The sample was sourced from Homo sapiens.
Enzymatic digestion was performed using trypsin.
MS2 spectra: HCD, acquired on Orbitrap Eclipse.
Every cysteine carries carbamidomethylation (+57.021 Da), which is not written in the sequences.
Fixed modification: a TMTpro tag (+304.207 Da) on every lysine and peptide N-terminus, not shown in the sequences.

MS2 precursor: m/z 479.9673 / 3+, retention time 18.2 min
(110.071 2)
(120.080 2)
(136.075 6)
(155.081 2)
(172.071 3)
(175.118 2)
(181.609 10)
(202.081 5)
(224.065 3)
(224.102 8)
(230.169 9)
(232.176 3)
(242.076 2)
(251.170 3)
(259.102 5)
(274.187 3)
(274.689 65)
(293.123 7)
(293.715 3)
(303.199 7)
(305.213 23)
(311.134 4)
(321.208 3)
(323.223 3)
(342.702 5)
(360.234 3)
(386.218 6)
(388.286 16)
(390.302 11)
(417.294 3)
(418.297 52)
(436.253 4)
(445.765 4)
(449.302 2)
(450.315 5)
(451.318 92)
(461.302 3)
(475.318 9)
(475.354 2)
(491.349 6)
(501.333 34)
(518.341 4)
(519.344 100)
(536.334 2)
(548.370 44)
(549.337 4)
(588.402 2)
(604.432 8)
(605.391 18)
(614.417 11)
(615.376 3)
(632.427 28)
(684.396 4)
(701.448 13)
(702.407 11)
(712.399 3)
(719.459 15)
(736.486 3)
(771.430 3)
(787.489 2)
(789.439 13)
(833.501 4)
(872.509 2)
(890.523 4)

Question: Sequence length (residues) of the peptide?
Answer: Its length is 8 residues.

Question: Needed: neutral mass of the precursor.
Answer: With 1.00728 as the proton mass, (m/z − 1.00728) × 3 = 1436.880 Da.

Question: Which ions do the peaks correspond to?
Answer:
y1	451.318
y2	548.370
y2²⁺	274.689
y3	605.391
y3²⁺	303.199
b1	418.297
b2	519.344
b3	632.427
b4	719.459
b5	833.501
b6	890.523
y4-NH3	702.407
y5-NH3	789.439
b2-H2O	501.333
b3-H2O	614.417
b4-H2O	701.448
b6-H2O	872.509
a1	390.302
a2	491.349
a3	604.432
int. GP	155.081
int. NG	172.071
int. SN	202.081
int. SNG	259.102
tag ion	305.213

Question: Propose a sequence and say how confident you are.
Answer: LTISNGPK
Chance of being right: 0.99
Close rivals: none

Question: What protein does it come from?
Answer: Ubiquitin carboxyl-terminal hydrolase 10 (USP10, Q14694), residues 553 to 560.